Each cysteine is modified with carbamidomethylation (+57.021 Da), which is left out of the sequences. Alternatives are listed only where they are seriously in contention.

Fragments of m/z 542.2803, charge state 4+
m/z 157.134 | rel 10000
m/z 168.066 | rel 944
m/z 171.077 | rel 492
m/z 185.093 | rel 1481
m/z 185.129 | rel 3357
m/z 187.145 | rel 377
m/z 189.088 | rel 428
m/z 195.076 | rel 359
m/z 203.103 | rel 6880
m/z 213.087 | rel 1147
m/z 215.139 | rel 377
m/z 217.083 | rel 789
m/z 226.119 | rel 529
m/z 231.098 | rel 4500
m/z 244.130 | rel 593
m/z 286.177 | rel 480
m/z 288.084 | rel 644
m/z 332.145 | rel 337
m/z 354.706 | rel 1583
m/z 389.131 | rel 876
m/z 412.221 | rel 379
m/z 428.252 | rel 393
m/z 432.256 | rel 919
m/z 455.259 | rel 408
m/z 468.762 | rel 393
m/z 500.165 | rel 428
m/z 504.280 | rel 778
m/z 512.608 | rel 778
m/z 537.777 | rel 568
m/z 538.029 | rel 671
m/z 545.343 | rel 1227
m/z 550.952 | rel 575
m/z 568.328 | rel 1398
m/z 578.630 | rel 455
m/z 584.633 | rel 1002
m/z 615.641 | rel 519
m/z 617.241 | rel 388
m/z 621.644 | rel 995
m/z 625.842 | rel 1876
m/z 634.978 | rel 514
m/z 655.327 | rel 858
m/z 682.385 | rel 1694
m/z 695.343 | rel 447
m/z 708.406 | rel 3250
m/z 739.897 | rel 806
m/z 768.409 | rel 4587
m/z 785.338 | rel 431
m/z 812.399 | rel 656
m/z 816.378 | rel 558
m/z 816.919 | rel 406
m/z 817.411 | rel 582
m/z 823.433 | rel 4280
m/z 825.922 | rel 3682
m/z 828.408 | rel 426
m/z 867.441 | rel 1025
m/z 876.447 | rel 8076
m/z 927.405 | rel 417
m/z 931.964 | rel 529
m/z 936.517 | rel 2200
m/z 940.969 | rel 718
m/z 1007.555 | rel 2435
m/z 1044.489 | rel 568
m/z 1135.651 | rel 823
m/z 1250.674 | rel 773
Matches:
1. ALTETDGDIDKAIDYLREK: 99%
Elemental formula: C93H152N24O35 | Monoisotopic mass: 2165.0852 Da | Error: +3.2 ppm | Cleavages seen: 15 of 18 | Protein: Elongation factor Ts (tsf, P64054) | Taxon: Staphylococcus aureus | Precursor neutral mass: 2165.092 Da
Peaks accounted for:
* 157.134 = a2
* 185.129 = b2
* 187.145 = internal LT-CO
* 189.088 = internal TD-CO
* 203.103 = internal TE-CO
* 213.087 = internal TE-H2O
* 215.139 = internal LT
* 217.083 = internal TD
* 231.098 = internal TE
* 244.130 = internal DK
* 286.177 = b3
* 288.084 = internal DGD
* 332.145 = internal TET
* 354.706 = y5^2
* 389.131 = internal TDGD
* 412.221 = y6^2
* 428.252 = internal IDKA
* 432.256 = y3
* 455.259 = y11^3
* 468.762 = y7^2
* 504.280 = y8^2
* 512.608 = y13^3
* 537.777 = precursor-H2O^4
* 538.029 = precursor-NH3^4
* 545.343 = y4
* 550.952 = y14^3
* 568.328 = y9^2
* 584.633 = y15^3
* 625.842 = y10^2
* 682.385 = y11^2
* 708.406 = y5
* 739.897 = y12^2
* 768.409 = y13^2
* 785.338 = b8-H2O
* 816.919 = y14-H2O^2
* 817.411 = y14-NH3^2
* 823.433 = y6
* 825.922 = y14^2
* 867.441 = y15-H2O^2
* 876.447 = y15^2
* 931.964 = y16-H2O^2
* 936.517 = y7
* 940.969 = y16^2
* 1007.555 = y8
* 1135.651 = y9
* 1250.674 = y10

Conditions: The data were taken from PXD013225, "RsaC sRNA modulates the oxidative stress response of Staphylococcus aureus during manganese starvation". The sample analysed here came from Staphylococcus aureus. The protein sample was treated with trypsin for digestion.